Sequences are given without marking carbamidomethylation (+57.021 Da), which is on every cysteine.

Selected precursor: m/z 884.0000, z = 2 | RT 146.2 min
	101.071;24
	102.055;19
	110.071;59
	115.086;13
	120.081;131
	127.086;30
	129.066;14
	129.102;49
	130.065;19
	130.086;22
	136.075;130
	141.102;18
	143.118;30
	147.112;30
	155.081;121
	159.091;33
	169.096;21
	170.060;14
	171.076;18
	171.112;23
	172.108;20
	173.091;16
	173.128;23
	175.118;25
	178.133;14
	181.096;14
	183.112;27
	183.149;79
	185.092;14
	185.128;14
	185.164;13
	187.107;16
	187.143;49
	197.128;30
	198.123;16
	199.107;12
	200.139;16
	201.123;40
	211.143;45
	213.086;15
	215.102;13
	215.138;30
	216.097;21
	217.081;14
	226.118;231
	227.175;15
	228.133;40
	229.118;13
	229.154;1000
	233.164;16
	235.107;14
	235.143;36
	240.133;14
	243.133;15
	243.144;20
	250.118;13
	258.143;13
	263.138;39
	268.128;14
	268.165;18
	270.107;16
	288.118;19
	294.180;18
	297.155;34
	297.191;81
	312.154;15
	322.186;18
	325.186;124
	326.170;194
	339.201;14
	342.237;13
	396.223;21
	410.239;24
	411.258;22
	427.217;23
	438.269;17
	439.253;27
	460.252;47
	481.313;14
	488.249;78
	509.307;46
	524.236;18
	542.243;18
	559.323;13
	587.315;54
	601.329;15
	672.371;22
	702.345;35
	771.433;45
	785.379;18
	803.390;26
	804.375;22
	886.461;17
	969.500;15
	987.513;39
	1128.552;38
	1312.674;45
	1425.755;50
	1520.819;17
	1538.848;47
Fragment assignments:
229.154	y2
342.237	y3
185.128	b2
339.201	b4
410.239	b5
509.307	b6
672.371	b7
771.433	b8
886.461	b9
987.513	b10
1312.674	b13
1425.755	b14
1538.848	b15
211.143	y2-H2O
969.500	b10-H2O
1520.819	b15-H2O
481.313	a6
226.118	int APG
228.133	int GAV
297.155	int APGA
325.186	int PGAV
326.170	int PLD
427.217	int DTPL
439.253	int PLDI
488.249	int PGAVY
587.315	int PGAVYV
136.075	immonium Y
ID: LAPGAVYVDTPLDIIPL (almost certain, 99%)
Formula: C84H135N17O24
Monoisotopic mass: 1765.9866 Da
Matched intensity: 56%
Bonds covered: 11 of 16
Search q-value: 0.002
Protein match: BMA-AAGR-4 (bma-aagr-4, A0A0H5S6I5)
Protein positions: 785-801
Measured neutral mass: 1765.985 Da
Stretches of unproven order: L1-A2, P3-G4, P11-D13, P16-L17

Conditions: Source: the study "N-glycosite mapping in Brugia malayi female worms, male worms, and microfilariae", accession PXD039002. The sample was prepared from Brugia malayi. Experimental condition: material: microfilariae; time: microfilariae; treatment: PNGase F deglycosylation in 18O water; extract: total tryptic peptides (no enrichment). Digest: trypsin. The fragmentation method was HCD, and the measurements were made on Q Exactive.